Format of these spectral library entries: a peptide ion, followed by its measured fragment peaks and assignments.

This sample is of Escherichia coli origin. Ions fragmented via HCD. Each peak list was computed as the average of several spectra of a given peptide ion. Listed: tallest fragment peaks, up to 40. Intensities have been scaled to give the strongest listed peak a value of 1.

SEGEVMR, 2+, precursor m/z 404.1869
- 102.055 = 0.109 (imm. E)
- 104.053 = 0.065 (imm. M)
- 110.071 = 0.108
- 115.087 = 0.057
- 126.055 = 0.224
- 129.102 = 0.143
- 130.086 = 0.081
- 144.066 = 0.078
- 147.113 = 0.143
- 154.050 = 0.223
- 158.092 = 0.093 (y1-NH3)
- 159.077 = 0.056
- 171.077 = 0.236
- 172.061 = 0.041
- 174.070 = 0.039
- 175.119 = 0.573 (y1)
- 187.108 = 0.128
- 189.087 = 0.792 (a2)
- 201.123 = 0.052
- 204.080 = 0.065
- 215.049 = 0.041
- 215.139 = 0.042
- 217.082 = 0.230 (b2)
- 232.075 = 0.056
- 255.145 = 0.112
- 260.197 = 0.083
- 262.140 = 0.037
- 286.140 = 0.116 (int. GEV)
- 288.203 = 0.042
- 289.133 = 0.189 (y2-NH3)
- 306.160 = 0.161 (y2)
- 316.114 = 0.103 (int. EGE)
- 349.172 = 0.042
- 386.185 = 0.050
- 388.201 = 0.049 (y3-NH3)
- 534.271 = 0.080 (y4)
- 575.304 = 0.065
- 591.292 = 1.000 (y5)
- 702.323 = 0.069 (y6-H2O)
- 720.334 = 0.069 (y6)
Assignment confidence: 99%

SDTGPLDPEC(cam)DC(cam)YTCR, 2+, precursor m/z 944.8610
- 90.095 = 0.304
- 92.564 = 0.069
- 101.071 = 0.066
- 110.071 = 0.206
- 115.087 = 0.081
- 120.081 = 0.170
- 127.086 = 0.125
- 129.102 = 0.287
- 136.075 = 0.292 (imm. Y)
- 137.116 = 0.305
- 141.102 = 0.058
- 143.117 = 0.109
- 155.081 = 0.233
- 155.127 = 0.087
- 169.133 = 0.128
- 175.118 = 0.161 (y1)
- 183.149 = 0.262
- 185.092 = 0.055
- 185.127 = 0.105
- 197.128 = 0.069
- 203.066 = 0.066 (b2)
- 211.143 = 0.097
- 212.066 = 0.059
- 226.118 = 0.069
- 227.102 = 0.072
- 229.092 = 0.061
- 252.179 = 0.057
- 256.128 = 0.093 (int. TGP)
- 267.116 = 0.117
- 268.165 = 0.080 (int. GPL)
- 284.123 = 0.058
- 343.124 = 0.066 (b4-H2O)
- 383.191 = 0.164 (int. GPLD)
- 602.213 = 0.057 (y9++)
- 702.268 = 0.326 (y5)
- 817.294 = 0.077 (y6)
- 977.323 = 0.166 (y7)
- 1106.362 = 0.056 (y8)
- 1203.419 = 1.000 (y9)
- 1318.439 = 0.107 (y10)
Assignment confidence: 99%